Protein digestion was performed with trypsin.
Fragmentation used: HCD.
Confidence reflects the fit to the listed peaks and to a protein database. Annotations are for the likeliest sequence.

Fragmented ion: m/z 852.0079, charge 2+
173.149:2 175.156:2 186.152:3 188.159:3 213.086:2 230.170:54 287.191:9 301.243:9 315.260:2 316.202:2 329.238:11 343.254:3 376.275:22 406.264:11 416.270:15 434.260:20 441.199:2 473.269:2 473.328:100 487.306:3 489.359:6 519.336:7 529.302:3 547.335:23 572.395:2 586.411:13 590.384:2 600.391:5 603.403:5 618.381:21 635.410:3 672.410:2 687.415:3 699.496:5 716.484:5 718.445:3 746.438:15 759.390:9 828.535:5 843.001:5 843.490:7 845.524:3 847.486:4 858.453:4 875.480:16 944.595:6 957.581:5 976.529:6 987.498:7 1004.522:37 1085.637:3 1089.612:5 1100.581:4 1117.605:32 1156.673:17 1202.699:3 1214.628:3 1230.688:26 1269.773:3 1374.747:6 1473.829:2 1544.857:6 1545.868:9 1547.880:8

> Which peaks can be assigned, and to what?
ion	m/z
y1 +K(tmt)	376.275
y2 +P	473.328
y3 +L	586.411
y4 +L	699.496
y5 +E	828.535
y6 +E	957.581
y7 +Q	1085.637
y8 +A	1156.673
b1 +(tmt)-G	287.191
b2 +F	434.260
b4 +LA	618.381
b5 +Q	746.438
b6 +E	875.480
b7 +E	1004.522
b8 +L	1117.605
b9 +L	1230.688
b6-NH3	858.453
b7-NH3	987.498
b8-NH3	1100.581
a2	406.264
a4	590.384
a5	718.445
a6	847.486
a7	976.529
a8	1089.612
a9	1202.699
prec-H2O^2	843.001
prec-NH3^2	843.490
tag ion	230.170

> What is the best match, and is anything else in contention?
1. (tmt)-GFLAQEELLPK(tmt) (99%)
Looks chimeric with: (tmt)-VSMPDVELNLK(tmt)/2 at m/z 852.00, with b2 416.270, y2 489.359, y3 603.403, y4 716.484, b5 759.390, y5 845.524, y6 944.595, b9 1214.628, y10 1374.747